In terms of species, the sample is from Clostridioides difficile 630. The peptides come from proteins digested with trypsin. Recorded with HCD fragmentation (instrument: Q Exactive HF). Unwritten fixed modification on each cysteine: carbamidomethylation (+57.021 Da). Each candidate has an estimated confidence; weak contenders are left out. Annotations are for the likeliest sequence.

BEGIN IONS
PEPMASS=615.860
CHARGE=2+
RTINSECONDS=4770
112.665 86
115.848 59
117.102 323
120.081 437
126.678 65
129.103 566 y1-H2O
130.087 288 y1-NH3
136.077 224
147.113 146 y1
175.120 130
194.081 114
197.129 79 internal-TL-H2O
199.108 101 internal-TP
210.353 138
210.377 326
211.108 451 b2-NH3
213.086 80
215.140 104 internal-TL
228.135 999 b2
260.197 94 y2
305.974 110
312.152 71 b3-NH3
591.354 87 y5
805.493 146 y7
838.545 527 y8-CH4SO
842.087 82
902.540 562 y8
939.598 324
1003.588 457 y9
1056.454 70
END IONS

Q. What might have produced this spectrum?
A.
- VQTPTLAM[Oxidation]LLK: near certain

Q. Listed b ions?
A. b2.

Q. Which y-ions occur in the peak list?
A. y1, y2, y5, y7, y8 and y9.

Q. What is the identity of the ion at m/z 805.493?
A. m/z 805.493 is labelled y7, which refers to the last 7 residues (TLAMLLK), charge 1+.

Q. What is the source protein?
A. DNA topoisomerase 3 (topB2, Q185E5), residues 191 to 201.